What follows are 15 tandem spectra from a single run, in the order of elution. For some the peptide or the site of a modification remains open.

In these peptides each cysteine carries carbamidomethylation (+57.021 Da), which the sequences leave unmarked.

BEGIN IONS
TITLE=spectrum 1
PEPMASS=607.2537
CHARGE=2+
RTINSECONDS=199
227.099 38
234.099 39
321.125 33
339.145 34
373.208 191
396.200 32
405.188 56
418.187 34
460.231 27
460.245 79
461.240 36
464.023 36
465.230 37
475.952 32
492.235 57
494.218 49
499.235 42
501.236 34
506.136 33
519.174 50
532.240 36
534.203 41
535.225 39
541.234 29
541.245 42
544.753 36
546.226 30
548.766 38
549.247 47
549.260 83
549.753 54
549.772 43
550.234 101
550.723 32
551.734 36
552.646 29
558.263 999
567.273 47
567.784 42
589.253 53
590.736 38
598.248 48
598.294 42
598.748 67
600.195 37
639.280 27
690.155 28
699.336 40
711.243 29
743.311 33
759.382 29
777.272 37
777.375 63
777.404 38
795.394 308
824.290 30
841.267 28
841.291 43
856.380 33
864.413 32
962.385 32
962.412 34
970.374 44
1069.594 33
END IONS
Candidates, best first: no peptide assigned

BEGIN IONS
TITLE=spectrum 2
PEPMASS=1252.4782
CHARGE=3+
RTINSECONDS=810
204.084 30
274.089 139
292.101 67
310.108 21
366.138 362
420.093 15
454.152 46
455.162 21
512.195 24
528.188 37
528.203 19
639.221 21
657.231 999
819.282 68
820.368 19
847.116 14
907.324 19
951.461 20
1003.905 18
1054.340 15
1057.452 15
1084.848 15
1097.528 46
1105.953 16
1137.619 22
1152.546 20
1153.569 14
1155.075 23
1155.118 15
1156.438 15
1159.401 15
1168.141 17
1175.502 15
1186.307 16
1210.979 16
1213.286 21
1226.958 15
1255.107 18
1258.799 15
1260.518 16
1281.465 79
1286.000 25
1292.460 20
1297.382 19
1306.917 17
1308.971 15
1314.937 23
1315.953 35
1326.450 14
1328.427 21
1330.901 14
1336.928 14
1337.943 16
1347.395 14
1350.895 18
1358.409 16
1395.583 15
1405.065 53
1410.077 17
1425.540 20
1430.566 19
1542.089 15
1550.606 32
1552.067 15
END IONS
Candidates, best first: none found

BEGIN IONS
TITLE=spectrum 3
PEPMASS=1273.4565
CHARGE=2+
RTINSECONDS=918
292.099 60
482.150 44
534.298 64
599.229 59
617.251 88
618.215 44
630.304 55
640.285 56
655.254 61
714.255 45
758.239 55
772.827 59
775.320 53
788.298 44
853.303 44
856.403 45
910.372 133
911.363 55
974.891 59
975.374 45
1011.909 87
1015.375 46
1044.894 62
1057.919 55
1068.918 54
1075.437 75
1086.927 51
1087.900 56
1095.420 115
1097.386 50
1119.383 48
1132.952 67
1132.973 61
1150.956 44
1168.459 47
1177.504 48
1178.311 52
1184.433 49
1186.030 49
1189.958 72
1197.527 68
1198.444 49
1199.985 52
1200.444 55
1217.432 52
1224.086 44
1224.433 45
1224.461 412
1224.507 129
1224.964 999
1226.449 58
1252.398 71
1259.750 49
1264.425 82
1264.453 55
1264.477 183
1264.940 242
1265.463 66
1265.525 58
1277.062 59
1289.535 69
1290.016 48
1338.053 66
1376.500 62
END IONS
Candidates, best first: unassigned

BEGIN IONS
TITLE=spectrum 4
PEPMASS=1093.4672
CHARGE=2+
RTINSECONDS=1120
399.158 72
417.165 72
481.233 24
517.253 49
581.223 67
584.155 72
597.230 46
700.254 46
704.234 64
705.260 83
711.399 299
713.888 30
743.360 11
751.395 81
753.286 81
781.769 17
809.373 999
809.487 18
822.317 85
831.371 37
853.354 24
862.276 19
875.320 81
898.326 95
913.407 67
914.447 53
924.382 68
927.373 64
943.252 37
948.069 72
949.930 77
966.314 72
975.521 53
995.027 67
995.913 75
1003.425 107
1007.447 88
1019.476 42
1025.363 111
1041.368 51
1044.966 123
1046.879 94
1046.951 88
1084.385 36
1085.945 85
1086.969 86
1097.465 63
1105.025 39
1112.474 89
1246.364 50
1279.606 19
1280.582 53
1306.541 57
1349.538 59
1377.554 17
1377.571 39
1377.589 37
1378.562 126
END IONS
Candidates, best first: no peptide assigned

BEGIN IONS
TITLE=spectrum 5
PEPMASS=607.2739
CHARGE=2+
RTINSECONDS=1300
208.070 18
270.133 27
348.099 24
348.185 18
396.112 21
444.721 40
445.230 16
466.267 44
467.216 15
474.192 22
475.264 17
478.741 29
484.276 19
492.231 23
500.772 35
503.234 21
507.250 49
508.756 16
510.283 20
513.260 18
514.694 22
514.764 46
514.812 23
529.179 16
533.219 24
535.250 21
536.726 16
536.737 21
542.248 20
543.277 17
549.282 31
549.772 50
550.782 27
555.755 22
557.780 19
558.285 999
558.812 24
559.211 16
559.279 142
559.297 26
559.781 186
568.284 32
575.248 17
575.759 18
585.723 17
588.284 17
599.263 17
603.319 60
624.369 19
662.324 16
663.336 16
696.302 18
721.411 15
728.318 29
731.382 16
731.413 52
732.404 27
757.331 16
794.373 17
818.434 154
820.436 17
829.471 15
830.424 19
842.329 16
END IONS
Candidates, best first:
* DS[+79.9663]ISKEDLAR 0.75
Peak identities:
mz,ion
396.112,b3
466.267,y8++
500.772,y9-H3PO4++
513.260,b5-H3PO4
549.772,y9++
558.285,precursor-H3PO4++
603.319,y5
731.413,y6
757.331,b7-H3PO4
818.434,y7

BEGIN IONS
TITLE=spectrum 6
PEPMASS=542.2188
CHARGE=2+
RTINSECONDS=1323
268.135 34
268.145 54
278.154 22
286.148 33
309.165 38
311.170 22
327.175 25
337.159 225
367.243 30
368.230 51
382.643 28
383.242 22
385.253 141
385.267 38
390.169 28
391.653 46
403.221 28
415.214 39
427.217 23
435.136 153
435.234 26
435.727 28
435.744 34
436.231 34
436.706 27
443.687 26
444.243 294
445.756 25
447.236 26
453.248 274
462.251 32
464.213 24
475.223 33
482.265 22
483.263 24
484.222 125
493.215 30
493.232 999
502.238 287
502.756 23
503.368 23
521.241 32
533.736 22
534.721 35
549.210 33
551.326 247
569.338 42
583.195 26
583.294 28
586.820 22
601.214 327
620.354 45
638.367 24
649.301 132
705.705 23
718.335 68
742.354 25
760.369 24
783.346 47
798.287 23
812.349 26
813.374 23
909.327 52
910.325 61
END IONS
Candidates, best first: none found

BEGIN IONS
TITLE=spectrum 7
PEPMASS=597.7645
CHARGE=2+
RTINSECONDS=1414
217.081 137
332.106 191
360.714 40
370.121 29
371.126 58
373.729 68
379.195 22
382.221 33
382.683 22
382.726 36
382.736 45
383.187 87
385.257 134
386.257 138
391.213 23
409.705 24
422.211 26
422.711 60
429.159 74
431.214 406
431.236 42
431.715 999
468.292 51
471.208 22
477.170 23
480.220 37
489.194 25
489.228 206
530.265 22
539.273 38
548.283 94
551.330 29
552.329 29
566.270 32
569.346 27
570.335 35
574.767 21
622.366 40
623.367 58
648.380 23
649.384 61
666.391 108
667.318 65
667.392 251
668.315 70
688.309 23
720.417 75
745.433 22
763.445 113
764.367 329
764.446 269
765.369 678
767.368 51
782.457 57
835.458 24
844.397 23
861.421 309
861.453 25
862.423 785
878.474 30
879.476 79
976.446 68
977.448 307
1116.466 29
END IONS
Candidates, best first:
* M[+15.9949]AT[+79.9663]EPPSPLR 0.65
Peak identities:
mz,ion
385.257,y3
480.220,y8-NH3++
551.330,y5-H2O
569.346,y5
648.380,y6-H2O
666.391,y6
878.474,y8-H3PO4
976.446,y8

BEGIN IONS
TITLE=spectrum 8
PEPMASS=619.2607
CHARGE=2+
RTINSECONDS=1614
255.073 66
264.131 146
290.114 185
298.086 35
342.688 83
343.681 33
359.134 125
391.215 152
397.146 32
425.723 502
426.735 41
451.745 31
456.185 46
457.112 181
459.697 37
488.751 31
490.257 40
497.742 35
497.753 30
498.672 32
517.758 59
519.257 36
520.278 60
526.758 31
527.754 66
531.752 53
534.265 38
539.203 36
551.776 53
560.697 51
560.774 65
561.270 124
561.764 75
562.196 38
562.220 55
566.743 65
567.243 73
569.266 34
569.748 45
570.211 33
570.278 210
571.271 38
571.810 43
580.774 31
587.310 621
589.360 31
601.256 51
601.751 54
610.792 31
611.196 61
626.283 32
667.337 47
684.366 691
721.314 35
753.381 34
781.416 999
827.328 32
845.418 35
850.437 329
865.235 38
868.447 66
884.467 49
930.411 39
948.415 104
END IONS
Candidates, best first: not identified

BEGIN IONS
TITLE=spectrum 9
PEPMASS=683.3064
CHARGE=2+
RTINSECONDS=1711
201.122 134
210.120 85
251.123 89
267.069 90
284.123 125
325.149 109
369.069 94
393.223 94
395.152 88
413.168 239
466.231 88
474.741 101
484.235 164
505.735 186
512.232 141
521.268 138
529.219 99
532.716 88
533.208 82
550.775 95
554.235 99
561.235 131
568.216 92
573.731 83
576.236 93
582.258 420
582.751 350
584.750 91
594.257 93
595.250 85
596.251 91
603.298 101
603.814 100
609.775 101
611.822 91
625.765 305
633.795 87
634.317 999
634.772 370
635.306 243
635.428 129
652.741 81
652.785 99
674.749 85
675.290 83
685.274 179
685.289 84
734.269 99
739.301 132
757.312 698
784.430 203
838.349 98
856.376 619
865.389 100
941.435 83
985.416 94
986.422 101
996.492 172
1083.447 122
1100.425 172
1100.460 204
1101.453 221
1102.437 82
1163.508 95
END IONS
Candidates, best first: no reliable match

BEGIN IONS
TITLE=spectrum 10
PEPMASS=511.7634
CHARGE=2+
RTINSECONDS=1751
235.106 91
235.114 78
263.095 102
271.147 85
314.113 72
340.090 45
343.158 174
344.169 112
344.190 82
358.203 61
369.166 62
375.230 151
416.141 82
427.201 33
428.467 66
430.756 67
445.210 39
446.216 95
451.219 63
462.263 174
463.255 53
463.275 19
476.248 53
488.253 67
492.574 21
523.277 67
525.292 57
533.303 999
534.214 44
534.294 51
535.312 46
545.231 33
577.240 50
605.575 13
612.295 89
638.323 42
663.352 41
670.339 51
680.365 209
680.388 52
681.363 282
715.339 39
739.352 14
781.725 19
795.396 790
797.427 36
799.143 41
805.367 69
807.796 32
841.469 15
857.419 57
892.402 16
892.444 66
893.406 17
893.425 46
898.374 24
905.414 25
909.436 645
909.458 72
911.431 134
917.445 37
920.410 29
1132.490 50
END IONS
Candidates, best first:
* LNDFASTVR 0.99
Mass error: -6.9 ppm
Peak identities:
mz,ion
343.158,b3
358.203,y3-NH3
375.230,y3
446.216,y8-H2O++
462.263,y4
533.303,y5
663.352,y6-NH3
680.365,y6
795.396,y7
892.402,y8-NH3
893.406,y8-NH3 iso1
909.436,y8

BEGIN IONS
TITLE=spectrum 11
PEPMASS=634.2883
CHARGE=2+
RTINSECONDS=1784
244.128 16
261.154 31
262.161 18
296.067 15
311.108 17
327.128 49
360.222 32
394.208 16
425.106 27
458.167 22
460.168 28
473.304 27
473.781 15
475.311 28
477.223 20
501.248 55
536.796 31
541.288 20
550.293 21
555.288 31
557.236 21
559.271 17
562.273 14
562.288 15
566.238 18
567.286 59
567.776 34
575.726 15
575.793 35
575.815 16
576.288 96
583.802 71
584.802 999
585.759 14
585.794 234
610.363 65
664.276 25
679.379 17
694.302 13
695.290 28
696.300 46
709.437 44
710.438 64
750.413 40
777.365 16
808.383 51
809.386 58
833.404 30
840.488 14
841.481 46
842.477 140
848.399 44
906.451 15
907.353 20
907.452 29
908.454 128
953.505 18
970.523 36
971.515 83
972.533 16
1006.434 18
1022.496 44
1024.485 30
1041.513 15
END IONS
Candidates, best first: not identified

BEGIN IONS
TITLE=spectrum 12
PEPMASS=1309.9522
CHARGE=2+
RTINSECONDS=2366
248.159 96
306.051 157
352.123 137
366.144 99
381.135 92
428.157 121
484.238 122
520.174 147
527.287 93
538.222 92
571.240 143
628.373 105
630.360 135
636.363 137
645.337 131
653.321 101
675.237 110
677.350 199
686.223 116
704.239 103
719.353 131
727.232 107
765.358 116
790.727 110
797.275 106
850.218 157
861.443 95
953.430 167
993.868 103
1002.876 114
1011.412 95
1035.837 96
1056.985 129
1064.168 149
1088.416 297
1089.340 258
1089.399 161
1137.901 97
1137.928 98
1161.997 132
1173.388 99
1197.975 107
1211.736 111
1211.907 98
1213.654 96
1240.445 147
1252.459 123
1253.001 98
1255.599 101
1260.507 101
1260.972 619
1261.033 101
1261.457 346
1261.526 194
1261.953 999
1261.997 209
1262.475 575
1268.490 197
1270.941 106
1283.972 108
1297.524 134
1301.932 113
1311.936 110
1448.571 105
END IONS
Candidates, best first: no peptide assigned

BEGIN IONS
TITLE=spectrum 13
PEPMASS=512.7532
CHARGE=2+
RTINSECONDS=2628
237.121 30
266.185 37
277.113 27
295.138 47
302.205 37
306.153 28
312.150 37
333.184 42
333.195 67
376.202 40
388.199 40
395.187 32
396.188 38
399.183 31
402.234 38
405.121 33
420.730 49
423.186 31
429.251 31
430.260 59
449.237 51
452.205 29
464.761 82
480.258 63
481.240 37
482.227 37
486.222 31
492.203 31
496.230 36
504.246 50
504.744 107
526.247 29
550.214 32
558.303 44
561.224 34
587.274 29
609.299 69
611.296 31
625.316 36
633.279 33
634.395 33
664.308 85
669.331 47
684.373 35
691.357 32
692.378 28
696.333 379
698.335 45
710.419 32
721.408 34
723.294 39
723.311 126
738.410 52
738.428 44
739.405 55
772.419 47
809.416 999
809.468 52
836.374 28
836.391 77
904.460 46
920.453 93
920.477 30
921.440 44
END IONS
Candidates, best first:
* SQLSEFWK 0.85
Mass error: -10.4 ppm
Peak identities:
mz,ion
312.150,b3-NH3
333.195,y2
399.183,b4-NH3
480.258,y3
504.246,precursor-NH3++
609.299,y4
696.333,y5
809.416,y6
920.453,y7-NH3

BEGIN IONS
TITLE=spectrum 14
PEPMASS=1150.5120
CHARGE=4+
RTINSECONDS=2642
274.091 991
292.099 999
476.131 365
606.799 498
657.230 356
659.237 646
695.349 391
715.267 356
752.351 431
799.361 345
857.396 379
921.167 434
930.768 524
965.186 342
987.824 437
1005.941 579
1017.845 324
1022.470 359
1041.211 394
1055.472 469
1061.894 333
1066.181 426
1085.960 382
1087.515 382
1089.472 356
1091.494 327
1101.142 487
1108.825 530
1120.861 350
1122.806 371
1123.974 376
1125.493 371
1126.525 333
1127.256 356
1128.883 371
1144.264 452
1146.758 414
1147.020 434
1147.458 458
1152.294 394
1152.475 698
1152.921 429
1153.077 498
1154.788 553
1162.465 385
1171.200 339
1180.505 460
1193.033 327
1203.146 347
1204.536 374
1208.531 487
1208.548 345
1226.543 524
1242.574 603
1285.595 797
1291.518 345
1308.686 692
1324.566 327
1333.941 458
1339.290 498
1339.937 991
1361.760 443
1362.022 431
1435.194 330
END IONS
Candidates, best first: unidentified

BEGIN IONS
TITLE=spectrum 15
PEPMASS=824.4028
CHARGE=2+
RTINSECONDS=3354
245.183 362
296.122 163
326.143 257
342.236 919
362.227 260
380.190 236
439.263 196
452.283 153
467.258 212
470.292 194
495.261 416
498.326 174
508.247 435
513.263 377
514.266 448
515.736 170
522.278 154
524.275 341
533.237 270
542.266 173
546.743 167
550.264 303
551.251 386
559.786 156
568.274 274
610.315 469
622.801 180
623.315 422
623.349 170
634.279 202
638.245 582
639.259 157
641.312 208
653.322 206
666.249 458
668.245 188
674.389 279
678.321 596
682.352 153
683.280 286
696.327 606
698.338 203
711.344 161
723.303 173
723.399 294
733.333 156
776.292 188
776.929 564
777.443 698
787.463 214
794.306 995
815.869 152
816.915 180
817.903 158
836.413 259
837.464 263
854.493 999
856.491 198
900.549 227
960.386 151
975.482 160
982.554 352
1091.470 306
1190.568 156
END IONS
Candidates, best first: no peptide assigned

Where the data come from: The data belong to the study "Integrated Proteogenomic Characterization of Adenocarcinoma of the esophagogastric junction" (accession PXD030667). Sample source (organism): Homo sapiens. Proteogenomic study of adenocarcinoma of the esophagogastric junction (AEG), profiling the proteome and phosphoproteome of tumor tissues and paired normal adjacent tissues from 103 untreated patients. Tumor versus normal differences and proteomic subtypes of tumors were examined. For digestion, trypsin was used. Recorded on autoflex.